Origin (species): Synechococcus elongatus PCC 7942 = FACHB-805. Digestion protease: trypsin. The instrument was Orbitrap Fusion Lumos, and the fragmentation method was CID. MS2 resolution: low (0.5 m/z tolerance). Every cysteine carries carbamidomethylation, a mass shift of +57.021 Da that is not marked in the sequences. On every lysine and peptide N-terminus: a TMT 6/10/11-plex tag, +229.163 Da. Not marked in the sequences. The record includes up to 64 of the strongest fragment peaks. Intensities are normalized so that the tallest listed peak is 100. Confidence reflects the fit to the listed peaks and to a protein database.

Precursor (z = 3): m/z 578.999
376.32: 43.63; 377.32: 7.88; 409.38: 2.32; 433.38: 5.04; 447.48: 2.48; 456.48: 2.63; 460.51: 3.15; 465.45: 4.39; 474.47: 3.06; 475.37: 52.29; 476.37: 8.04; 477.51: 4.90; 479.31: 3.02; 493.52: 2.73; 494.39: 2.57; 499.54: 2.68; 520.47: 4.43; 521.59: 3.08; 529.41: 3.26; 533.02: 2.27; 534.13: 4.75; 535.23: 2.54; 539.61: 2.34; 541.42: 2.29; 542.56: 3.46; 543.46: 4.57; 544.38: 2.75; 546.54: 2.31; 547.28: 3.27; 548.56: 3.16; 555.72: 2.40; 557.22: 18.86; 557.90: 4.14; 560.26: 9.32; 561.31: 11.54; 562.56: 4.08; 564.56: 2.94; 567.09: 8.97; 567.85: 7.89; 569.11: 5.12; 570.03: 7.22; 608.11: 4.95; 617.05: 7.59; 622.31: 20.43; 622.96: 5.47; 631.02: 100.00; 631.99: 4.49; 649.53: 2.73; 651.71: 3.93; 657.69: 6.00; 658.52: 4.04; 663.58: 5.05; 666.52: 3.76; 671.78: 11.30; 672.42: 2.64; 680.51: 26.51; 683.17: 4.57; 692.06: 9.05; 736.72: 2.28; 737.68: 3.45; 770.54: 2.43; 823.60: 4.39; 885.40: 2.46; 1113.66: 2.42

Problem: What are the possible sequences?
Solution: LLGQEDNNFVK
Probability: 99%
Alternatives: none

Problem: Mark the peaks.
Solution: 376.32 = y1, 377.32 = y1 isotope, 456.48 = b2, 475.37 = y2, 476.37 = y2 isotope, 557.22 = b8(2+), 622.31 = y3, 631.02 = b9(2+), 671.78 = b10-H2O(2+) or b10-NH3(2+), 680.51 = b10(2+), 770.54 = b5, 885.40 = b6, 1113.66 = b8

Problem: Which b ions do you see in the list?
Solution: b2, b5, b6, b8, b9 and b10.